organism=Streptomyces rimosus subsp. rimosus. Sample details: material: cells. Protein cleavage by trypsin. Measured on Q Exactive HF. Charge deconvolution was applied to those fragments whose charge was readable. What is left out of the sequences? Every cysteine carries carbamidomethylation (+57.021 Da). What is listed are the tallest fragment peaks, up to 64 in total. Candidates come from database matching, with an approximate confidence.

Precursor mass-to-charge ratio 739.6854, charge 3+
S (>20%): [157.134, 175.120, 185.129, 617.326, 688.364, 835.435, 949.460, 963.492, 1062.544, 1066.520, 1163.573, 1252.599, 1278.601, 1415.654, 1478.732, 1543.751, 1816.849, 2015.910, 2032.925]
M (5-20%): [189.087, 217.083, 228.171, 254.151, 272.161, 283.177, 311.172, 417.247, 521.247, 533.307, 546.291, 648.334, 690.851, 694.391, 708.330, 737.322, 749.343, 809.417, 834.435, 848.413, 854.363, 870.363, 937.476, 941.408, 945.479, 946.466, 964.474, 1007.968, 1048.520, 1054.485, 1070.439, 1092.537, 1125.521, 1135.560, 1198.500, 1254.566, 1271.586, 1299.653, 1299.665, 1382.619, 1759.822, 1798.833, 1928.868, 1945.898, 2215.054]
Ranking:
1. ALSEGTDKHDAEQFAAELER, probability 0.99
Modifications: none; Error: -0.1 ppm; Matched intensity: 66%; Cleavages seen: 16 of 19; Species: Streptomyces rimosus; Measured neutral mass: 2216.034 Da
Peak identities: a2 = 157.134, y1 = 175.120, b2 = 185.129, int. SE-28 = 189.087, int. SE = 217.083, b3-18 = 254.151, b3 = 272.161, y3 = 417.247, y4 = 546.291, y5 = 617.326, y6 = 688.364, y12^2+ = 708.330, y7 = 835.435, y8-18 = 945.479, y8-17 = 946.466, y8 = 963.492, y18-18^2+ = 1007.968, b10 = 1054.485, y9 = 1092.537, b11 = 1125.521, y10 = 1163.573, b12 = 1254.566, y11 = 1278.601, b13 = 1382.619, y12 = 1415.654, y13 = 1543.751, y15 = 1759.822, y16-18 = 1798.833, y16 = 1816.849, y17-17 = 1928.868, y17 = 1945.898, y18-17 = 2015.910, y18 = 2032.925